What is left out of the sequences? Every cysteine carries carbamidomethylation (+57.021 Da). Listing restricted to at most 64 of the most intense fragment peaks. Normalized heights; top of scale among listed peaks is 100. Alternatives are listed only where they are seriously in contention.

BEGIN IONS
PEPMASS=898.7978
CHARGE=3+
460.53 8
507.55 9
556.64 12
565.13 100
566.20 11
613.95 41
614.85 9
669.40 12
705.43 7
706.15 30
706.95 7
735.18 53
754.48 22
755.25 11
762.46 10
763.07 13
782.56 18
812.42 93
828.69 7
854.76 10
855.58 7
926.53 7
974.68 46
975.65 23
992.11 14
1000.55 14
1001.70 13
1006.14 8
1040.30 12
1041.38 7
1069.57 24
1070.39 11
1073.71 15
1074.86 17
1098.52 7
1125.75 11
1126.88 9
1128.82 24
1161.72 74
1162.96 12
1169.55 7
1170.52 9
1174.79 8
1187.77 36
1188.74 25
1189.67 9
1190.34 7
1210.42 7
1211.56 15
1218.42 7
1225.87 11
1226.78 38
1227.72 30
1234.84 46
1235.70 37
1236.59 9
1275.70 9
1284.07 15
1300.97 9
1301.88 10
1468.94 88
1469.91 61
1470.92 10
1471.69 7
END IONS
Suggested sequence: KFAIGS(+79.97)AREADPALNVETEIEILK
Assignment confidence: 0.99
Mass error: +1.4 ppm
From protein: Serine/threonine-protein kinase Chk2 (CHEK2, O96017)
Annotation:
565.13  b11-98(2+)
812.42  b16-98(2+) or b22(3+)
1468.94  y13
1161.72  b21(2+)
1469.91  y13 13C
735.18  y13(2+)
1234.84  y23-98(2+)
974.68  y8
1226.78  b11
1187.77  y10
1227.72  b11 13C
1188.74  y10 13C
975.65  y8 13C
754.48  b14(2+)
1284.07  y23(2+)
1073.71  y9
556.64  b10(2+)
1225.87  b23-98(2+)
1125.75  y21-98(2+)
762.46  b15-98(2+)
507.55  b10-98(2+)
1300.97  y11
460.53  b4
1006.14  y18(2+)
1174.79  y21(2+)
1218.42  b22(2+)
1210.42  y22(2+)
705.43  b14-98(2+)
1169.55  b22-98(2+)

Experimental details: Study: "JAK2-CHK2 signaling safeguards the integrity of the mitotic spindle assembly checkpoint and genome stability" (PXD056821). Source organism: Homo sapiens. The sample: strain: HEK293T; material: anti-myc immunoprecipitate from cell lysate; treatment: untreated; medium: DMEM with 10% fetal bovine serum; extract: anti-myc immunoprecipitation. Tandem mass spectra were obtained on LTQ Orbitrap Elite. Fragment m/z values are accurate only to about 0.5.